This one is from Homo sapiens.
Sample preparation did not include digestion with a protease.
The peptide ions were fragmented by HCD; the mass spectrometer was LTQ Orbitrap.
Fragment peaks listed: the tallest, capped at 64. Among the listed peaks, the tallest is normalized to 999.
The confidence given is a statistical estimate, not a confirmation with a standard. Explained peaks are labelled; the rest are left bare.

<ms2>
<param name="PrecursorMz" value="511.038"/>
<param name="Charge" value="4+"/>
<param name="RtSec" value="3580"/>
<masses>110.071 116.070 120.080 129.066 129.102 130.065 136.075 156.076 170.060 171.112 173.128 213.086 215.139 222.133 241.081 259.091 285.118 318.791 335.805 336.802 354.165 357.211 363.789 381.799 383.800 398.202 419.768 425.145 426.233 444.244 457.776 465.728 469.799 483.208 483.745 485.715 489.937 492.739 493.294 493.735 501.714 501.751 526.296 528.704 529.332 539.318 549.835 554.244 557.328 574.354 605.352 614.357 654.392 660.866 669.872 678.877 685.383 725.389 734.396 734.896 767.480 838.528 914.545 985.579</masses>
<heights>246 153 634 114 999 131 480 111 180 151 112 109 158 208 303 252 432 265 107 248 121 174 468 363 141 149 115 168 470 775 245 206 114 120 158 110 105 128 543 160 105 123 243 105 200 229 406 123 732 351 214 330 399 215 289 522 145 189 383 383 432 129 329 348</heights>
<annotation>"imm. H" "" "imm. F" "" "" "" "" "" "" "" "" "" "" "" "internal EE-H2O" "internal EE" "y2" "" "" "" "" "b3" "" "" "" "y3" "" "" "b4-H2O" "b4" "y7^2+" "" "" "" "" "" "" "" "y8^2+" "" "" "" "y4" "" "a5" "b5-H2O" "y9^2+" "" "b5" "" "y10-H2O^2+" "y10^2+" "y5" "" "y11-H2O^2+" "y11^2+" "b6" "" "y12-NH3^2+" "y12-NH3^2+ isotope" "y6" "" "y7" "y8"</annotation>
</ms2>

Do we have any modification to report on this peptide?
No, none to report.

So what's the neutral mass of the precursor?
2040.123 Da, from (m/z − 1.00728) × 4.

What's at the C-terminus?
Glutamate (E).

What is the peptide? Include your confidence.
KVESLQEEIAFLKKLHE
Confidence in the match: very strong

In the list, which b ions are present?
b3, b4, b5 and b6.

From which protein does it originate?
Vimentin (VIM, P08670), residues 223 to 239.